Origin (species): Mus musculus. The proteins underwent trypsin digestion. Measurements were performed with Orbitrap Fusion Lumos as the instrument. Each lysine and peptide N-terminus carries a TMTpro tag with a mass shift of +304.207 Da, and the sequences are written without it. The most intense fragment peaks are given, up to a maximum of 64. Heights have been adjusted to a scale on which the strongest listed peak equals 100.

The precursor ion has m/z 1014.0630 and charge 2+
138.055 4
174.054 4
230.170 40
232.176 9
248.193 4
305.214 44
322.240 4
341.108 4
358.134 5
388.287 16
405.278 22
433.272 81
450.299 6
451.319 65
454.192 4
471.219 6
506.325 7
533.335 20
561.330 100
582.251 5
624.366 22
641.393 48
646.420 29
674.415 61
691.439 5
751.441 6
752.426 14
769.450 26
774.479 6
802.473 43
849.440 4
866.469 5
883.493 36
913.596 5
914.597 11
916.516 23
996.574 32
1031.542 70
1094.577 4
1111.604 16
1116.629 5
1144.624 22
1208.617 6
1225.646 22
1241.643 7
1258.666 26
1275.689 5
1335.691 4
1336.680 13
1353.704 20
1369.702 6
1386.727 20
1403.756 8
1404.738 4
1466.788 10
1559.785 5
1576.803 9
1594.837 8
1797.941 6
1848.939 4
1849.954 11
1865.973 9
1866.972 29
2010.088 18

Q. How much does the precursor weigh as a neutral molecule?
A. 2026.111 Da. Working: subtract the proton mass 1.00728 from the m/z, then multiply by 2.

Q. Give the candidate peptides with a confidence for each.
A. {"QQIQNDLNQW(+3.99)K": "90%"}

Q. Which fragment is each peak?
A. intact tag = 305.21, internal-QND = 358.13, a1 = 405.28, b1 = 433.27, y1 = 451.32, internal-IQND = 471.22, a2 = 533.34, b2 = 561.33, y2-NH3 = 624.37, y2 = 641.39, a3 = 646.42, b3 = 674.42, y3-H2O = 751.44, y3-NH3 = 752.43, y3 = 769.45, a4 = 774.48, b4 = 802.47, y4-NH3 = 866.47, y4 = 883.49, b5 = 916.52, y5 = 996.57, b6 = 1031.54, y6-NH3 = 1094.58, y6 = 1111.60, a7 = 1116.63, b7 = 1144.62, y7-NH3 = 1208.62, y7 = 1225.65, b8-NH3 = 1241.64, b8 = 1258.67, y8-H2O = 1335.69, y8-NH3 = 1336.68, y8 = 1353.70, b9-NH3 = 1369.70, b9 = 1386.73, y9 = 1466.79, b10-NH3 = 1559.79, b10 = 1576.80, y10 = 1594.84

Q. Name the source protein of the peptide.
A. Desmoplakin (Dsp, E9Q557), residues 1870 to 1880.

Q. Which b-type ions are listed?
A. b1, b2, b3, b4, b5, b6, b7, b8, b9 and b10.

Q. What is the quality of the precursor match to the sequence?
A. Calculation gives m/z 1014.0619, hence an error of +1.1 ppm.